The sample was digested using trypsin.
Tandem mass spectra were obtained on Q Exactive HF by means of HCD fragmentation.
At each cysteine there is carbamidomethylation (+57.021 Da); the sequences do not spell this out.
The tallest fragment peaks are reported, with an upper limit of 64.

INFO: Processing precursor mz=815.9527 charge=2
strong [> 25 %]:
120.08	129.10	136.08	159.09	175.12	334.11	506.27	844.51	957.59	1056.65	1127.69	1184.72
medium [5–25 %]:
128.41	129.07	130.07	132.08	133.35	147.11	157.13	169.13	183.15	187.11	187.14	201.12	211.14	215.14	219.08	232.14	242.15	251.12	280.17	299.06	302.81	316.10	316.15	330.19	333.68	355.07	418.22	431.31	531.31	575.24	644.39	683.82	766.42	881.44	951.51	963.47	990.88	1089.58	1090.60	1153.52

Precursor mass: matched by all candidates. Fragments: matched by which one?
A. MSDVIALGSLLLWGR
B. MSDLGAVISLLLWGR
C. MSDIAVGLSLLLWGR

Choose B, MSDLGAVISLLLWGR. Matches among the b and y ions: 8 for A, 13 for B and 10 for C.

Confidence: 99%
Marked peaks:
175.12 → y1
232.14 → y2
418.22 → y3
531.31 → y4
644.39 → y5
844.51 → y7
957.59 → y8
1056.65 → y9
1127.69 → y10
1184.72 → y11
219.08 → b2
334.11 → b3
575.24 → b6
316.10 → b3-H2O
129.07 → internal GA
201.12 → internal IS
242.15 → internal LGA
316.15 → internal SDL
159.09 → imm(W)